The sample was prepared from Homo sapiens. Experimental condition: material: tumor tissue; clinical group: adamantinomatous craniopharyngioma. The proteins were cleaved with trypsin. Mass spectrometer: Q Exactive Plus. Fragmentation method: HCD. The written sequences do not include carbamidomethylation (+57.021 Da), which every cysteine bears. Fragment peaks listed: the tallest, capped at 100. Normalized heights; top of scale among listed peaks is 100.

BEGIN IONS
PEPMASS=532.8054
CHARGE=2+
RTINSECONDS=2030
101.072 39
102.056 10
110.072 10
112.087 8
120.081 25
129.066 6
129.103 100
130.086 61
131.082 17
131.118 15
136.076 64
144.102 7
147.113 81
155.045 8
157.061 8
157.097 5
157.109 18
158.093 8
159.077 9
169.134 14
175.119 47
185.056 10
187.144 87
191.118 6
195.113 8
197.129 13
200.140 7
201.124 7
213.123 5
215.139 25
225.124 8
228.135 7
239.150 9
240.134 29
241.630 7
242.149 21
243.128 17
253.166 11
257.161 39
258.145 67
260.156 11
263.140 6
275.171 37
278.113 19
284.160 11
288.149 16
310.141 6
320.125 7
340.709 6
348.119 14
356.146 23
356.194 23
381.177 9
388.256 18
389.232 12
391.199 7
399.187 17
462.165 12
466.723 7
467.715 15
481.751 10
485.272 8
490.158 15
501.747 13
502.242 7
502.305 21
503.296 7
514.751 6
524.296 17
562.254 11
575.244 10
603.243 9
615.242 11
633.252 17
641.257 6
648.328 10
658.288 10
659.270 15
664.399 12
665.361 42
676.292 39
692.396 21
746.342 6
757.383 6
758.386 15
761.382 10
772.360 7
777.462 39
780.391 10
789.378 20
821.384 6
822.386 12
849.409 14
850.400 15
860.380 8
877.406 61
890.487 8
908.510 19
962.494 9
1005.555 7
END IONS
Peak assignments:
* 175.119 = y_1 +R
* 340.709 = y_6(2+)
* 777.462 = y_7 +P
* 389.232 = y_7(2+)
* 908.510 = y_8 +M
* 288.149 = b_2 +RM
* 241.630 = b_4(2+) +PP
* 692.396 = b_6 +PL
* 890.487 = b_8 +PT
* 157.109 = y_1-H2O
* 158.093 = y_1-NH3
* 356.194 = y_3-NH3
* 260.156 = a_2
* 664.399 = a_6
* 524.296 = prec-NH3(2+)
* 112.087 = immonium R-NH3
Proposed sequence: RMPPPLPTR [85%]
Mods: none
Explained intensity: 15%
Cleavages seen: 6 of 8
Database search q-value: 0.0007
Protein match: Glial fibrillary acidic protein (GFAP, P14136)
Residues: 41-49
Peptide ends: one end was not made by the enzyme
Residues whose order the peaks leave open: P5-L6, P7-T8